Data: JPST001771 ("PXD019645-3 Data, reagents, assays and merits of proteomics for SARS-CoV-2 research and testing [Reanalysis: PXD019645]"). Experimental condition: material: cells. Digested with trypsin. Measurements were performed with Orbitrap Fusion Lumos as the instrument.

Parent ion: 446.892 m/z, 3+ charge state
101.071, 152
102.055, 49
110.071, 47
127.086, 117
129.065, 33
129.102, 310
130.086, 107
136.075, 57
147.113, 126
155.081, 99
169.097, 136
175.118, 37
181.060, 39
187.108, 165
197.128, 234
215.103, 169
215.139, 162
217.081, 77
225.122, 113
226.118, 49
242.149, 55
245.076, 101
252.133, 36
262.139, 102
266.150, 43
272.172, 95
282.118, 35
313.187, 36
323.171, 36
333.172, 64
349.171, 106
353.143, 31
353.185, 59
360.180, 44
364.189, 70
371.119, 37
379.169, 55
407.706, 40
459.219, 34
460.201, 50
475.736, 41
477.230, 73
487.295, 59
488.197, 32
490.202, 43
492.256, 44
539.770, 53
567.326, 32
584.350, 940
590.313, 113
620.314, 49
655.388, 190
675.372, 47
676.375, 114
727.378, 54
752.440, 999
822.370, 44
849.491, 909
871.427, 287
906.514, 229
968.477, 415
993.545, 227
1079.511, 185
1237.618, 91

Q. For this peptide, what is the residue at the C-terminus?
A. K, that is, lysine.

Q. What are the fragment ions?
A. y_1 +K = 147.113, y_2 +D = 262.139, y_3 +S = 349.171, y_4 +Q = 477.230, y_5 +I = 590.313, y_6 +H = 727.378, y_6²⁺ = 364.189, y_7²⁺ +S = 407.706, y_8 +G = 871.427, y_9 +P = 968.477, y_1-H2O = 129.102, y_1-NH3 = 130.086, y_4-H2O = 459.219, y_4-NH3 = 460.201, y_9-H2O²⁺ = 475.736, y_10-NH3 = 1079.511, y_10-H2O²⁺ = 539.770, b_2-H2O = 225.122, b_3-H2O = 353.185, a_1 = 102.055, a_2 = 215.139, int(GSH) = 282.118, int(PGSH) = 379.169, int(PGSHI) = 492.256, int(PGSHIQ) = 620.314, imm Q = 101.071, imm H = 110.071

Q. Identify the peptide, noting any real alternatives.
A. ELQPGSHIQSDK
How sure: confident, 99%

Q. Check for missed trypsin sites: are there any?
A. Zero.

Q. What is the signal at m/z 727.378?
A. What appears at m/z 727.378 is y_6, namely the last 6 residues (HIQSDK), charge 1+.

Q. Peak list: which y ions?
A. y1, y2, y3, y4, y5, y6, y7, y8 and y9.